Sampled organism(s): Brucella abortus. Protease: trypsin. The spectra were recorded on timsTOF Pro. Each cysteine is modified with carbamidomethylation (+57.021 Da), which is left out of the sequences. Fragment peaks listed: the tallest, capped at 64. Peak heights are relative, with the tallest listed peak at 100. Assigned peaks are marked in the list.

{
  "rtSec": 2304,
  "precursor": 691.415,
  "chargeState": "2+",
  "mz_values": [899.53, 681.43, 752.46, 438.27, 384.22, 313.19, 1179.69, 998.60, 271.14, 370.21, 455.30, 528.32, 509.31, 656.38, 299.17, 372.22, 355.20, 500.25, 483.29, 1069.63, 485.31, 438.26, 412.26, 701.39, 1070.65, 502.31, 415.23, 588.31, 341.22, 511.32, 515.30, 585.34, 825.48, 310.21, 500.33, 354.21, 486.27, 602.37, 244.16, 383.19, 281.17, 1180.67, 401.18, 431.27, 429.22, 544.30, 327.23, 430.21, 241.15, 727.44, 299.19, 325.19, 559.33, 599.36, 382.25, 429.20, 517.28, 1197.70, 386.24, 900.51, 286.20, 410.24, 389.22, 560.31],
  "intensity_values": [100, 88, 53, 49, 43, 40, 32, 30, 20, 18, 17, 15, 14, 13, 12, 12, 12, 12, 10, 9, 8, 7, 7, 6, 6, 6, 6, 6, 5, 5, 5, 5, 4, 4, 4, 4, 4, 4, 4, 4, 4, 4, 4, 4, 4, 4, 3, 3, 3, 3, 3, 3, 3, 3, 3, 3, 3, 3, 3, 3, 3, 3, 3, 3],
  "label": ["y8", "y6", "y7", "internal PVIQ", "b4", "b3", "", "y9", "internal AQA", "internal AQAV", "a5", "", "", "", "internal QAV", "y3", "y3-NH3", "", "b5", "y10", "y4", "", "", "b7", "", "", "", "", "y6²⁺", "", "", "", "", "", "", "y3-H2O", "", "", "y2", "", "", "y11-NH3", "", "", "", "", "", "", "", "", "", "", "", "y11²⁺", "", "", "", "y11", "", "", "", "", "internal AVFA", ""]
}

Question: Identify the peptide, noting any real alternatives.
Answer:
1) IAQAVFAPVIQPK, near certain, 99%